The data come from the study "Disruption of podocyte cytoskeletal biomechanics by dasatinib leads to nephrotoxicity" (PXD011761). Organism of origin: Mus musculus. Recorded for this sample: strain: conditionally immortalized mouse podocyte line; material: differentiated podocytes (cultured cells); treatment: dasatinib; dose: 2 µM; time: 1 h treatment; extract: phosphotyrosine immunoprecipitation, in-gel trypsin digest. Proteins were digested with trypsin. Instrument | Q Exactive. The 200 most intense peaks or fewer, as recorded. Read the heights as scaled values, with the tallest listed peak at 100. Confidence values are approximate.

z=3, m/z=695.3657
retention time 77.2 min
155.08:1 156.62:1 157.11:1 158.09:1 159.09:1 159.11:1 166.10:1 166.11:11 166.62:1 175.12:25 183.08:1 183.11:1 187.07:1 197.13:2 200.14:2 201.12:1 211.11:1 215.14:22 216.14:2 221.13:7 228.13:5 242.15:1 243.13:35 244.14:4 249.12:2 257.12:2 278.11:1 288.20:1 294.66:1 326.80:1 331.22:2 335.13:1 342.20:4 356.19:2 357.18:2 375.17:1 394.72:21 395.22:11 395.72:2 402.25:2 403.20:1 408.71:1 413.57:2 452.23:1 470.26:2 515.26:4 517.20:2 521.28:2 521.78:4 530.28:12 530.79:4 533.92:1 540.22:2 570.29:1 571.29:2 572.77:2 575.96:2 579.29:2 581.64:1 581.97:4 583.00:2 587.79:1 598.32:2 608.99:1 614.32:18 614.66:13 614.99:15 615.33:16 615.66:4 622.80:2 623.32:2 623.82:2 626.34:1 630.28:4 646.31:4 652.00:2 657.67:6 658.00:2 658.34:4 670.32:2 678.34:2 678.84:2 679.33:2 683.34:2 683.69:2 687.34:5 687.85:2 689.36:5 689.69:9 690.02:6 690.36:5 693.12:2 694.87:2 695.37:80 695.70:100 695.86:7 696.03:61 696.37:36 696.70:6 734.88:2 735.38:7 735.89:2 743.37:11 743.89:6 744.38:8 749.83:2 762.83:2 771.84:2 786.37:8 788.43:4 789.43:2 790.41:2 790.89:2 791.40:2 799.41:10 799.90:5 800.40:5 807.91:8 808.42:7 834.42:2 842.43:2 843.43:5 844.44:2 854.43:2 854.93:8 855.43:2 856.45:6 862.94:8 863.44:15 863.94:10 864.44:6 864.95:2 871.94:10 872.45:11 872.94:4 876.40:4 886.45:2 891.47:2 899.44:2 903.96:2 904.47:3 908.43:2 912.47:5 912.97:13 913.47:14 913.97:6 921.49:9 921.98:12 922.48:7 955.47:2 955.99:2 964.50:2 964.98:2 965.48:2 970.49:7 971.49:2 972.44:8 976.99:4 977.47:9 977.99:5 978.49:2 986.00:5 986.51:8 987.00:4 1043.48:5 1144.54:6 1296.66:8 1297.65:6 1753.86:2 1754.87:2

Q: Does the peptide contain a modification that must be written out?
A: No, there is none to report.

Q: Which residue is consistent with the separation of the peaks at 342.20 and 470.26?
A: That is a gap of 128.06, so it matches glutamine (Q) (residue mass 128.06).

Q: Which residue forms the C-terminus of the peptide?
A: Arginine, symbol R.

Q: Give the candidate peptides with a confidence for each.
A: LEVQQLQADRDSLQERR 99%

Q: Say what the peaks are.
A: 175.12 = y1, 331.22 = y2, 166.11 = y2^2, 294.66 = y4^2, 788.43 = y6, 394.72 = y6^2, 452.23 = y7^2, 530.28 = y8^2, 587.79 = y9^2, 623.32 = y10^2, 687.34 = y11^2, 743.89 = y12^2, 807.91 = y13^2, 871.94 = y14^2, 581.64 = y14^3, 921.49 = y15^2, 614.66 = y15^3, 986.00 = y16^2, 657.67 = y16^3, 243.13 = b2, 342.20 = b3, 470.26 = b4, 598.32 = b5, 1296.66 = b11, 1753.86 = b15, 157.11 = y1-H2O, 158.09 = y1-NH3, 571.29 = y4-NH3, 521.28 = y8-H2O^2, 521.78 = y8-NH3^2, 579.29 = y9-NH3^2, 678.34 = y11-H2O^2, 678.84 = y11-NH3^2, 734.88 = y12-H2O^2, 735.38 = y12-NH3^2, 799.41 = y13-NH3^2, 862.94 = y14-H2O^2, 863.44 = y14-NH3^2, 912.47 = y15-H2O^2, 912.97 = y15-NH3^2, 976.99 = y16-H2O^2, 683.34 = b12-H2O^2, 215.14 = a2, 689.36 = prec-H2O^3, 689.69 = prec-NH3^3, 695.37 = prec^3, 183.11 = internal SL-H2O, 187.07 = internal AD, 200.14 = internal VQ-CO, 201.12 = internal SL, 228.13 = internal VQ, 242.15 = internal QL, 257.12 = internal QQ, 356.19 = internal VQQ, 357.18 = internal EVQ, 166.62 = y2^2 M+1, 216.14 = a2 M+1, 244.14 = b2 M+1, 395.22 = y6^2 M+1, 395.72 = y6^2 M+2, 530.79 = y8^2 M+1, 614.99 = y15^3 M+1, 615.33 = y15^3 M+2, 615.66 = y15^3 M+3, 623.82 = y10^2 M+1, 658.00 = y16^3 M+1, 658.34 = y16^3 M+2, 687.85 = y11^2 M+1, 690.02 = prec-NH3^3 M+1, 690.36 = prec-NH3^3 M+2, 695.70 = prec^3 M+1, 696.03 = prec^3 M+2, 696.37 = prec^3 M+3, 789.43 = y6 M+1, 808.42 = y13^2 M+1, 863.94 = y14-NH3^2 M+1, 864.44 = y14-NH3^2 M+2, 872.45 = y14^2 M+1, 913.47 = y15-NH3^2 M+1, 913.97 = y15-NH3^2 M+2, 1754.87 = b15 M+1